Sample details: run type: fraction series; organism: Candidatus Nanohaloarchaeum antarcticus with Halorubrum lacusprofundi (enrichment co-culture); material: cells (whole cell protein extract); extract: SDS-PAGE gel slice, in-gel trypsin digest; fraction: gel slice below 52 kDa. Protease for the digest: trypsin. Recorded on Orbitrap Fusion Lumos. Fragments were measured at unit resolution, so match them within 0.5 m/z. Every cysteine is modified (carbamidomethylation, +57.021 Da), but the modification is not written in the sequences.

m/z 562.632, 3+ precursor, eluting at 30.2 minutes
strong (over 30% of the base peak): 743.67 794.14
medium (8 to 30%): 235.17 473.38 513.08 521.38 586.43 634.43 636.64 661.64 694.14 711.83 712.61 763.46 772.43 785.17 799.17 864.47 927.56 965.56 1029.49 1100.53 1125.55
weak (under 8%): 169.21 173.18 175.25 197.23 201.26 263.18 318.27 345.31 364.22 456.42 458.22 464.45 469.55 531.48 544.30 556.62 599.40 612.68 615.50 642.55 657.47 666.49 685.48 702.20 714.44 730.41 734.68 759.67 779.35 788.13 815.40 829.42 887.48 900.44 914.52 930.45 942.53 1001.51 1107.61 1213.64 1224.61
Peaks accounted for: [(175.25, "y1"), (345.31, "y3"), (473.38, "y4"), (586.43, "y5"), (657.47, "y6"), (772.43, "y7"), (887.48, "y8"), (636.64, "y11²⁺"), (694.14, "y12²⁺"), (743.67, "y13²⁺"), (794.14, "y14²⁺"), (201.26, "b2"), (914.52, "b8"), (1029.49, "b9"), (1100.53, "b10"), (1213.64, "b11"), (785.17, "y14-H2O²⁺"), (666.49, "b6-H2O")]
Suggested sequence: VTVDRIDDDALQAVR (99%)
PTMs: none; Cleavages seen: 11 of 14; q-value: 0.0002; Stretches of unproven order: R5-D7, A13-V14